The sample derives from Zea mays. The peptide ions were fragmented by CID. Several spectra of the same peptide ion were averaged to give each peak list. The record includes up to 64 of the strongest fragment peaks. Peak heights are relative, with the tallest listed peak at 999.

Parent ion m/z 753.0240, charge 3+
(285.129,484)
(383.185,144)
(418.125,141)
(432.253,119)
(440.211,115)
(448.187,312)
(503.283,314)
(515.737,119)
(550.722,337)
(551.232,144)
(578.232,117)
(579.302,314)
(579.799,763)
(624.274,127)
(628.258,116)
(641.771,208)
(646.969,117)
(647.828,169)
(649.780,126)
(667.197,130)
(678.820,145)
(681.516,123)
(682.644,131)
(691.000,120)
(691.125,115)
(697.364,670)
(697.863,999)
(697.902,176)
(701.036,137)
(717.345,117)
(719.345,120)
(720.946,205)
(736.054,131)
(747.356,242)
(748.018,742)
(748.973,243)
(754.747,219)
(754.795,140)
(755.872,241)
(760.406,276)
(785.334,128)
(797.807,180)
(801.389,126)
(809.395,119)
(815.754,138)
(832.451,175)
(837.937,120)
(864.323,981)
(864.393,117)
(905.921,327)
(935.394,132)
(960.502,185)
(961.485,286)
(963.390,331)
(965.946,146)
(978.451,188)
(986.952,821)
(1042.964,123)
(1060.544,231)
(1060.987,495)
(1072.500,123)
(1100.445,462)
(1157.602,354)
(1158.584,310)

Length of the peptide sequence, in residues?
Residues: 19.

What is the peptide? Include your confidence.
1) HFYWDDVHPTQAAWAAVSR 0.99

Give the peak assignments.
285.129 [b2], 432.253 [y4], 448.187 [b3], 503.283 [y5], 550.722 [b8^2], 551.232 [b8^2 M+1], 579.302 [y11^2], 647.828 [y12^2], 649.780 [b10^2], 697.364 [y13^2], 697.863 [y13^2 M+1], 747.356 [precursor-NH3^3], 760.406 [y7], 864.323 [b6], 935.394 [a7], 963.390 [b7], 978.451 [y17-NH3^2], 986.952 [y17^2], 1060.544 [y10], 1100.445 [b8], 1157.602 [y11]

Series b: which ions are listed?
b2, b3, b6, b7, b8 and b10.